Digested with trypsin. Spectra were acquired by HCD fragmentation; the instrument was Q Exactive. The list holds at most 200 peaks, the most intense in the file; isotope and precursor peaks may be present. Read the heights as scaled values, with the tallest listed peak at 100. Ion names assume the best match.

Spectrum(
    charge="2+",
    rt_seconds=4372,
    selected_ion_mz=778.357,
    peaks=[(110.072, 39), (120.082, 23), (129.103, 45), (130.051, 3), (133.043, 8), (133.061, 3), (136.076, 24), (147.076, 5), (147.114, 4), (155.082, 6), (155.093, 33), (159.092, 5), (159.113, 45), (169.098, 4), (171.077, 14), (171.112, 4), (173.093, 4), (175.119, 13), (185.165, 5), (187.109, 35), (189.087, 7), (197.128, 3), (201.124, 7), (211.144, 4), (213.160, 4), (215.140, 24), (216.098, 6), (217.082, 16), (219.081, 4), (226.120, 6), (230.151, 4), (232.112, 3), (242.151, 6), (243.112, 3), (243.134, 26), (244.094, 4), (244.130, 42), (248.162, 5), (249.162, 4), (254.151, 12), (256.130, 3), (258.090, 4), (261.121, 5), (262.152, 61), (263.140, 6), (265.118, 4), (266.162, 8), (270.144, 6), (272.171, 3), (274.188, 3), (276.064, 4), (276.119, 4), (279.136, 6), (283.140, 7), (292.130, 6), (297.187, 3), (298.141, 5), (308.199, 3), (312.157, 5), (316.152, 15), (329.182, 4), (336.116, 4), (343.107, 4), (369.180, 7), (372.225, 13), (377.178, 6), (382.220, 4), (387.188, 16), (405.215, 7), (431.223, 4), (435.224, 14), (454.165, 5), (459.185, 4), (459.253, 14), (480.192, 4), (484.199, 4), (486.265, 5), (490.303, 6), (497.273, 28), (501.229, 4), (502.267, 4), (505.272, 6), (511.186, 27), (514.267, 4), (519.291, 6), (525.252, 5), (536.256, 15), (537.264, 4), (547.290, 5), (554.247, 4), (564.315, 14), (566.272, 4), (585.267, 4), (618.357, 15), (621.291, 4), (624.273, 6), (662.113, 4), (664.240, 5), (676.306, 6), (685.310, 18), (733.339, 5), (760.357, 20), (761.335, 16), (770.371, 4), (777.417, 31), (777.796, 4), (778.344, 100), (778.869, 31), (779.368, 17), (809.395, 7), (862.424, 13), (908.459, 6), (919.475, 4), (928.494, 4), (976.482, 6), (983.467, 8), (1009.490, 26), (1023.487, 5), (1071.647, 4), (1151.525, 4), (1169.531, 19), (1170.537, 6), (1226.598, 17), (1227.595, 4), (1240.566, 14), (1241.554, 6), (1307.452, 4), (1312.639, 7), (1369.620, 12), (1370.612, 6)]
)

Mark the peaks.
175.119 y1 +R | 262.152 y2 +S | 377.178 y3 +D | 505.272 y4 +K | 618.357 y5 +L | 862.424 y7 +ED | 1009.490 y8 +F | 1169.531 y9 +C[Carbamidomethyl] | 585.267 y9²⁺ | 1240.566 y10 +A | 1369.620 y11 +E | 685.310 y11²⁺ | 187.109 b2 +SV | 316.152 b3 +E | 387.188 b4 +A | 1151.525 y9-H2O | 676.306 y11-H2O²⁺ | 169.098 b2-H2O | 298.141 b3-H2O | 369.180 b4-H2O | 159.113 a2 | 120.082 Imm-F | 133.043 Imm-C(cam) | 1170.537 y9 isotope | 1370.612 y11 isotope

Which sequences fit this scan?
SVEAC[Carbamidomethyl]FEDLKDSR, probable, 90%

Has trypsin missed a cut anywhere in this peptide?
1, C-terminal to K10.

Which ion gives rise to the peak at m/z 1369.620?
That peak, m/z 1369.620, is y11: the last 11 residues (EACFEDLKDSR), charge 1+.

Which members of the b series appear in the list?
b2, b3 and b4.

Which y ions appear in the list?
y1, y2, y3, y4, y5, y7, y8, y9, y10 and y11.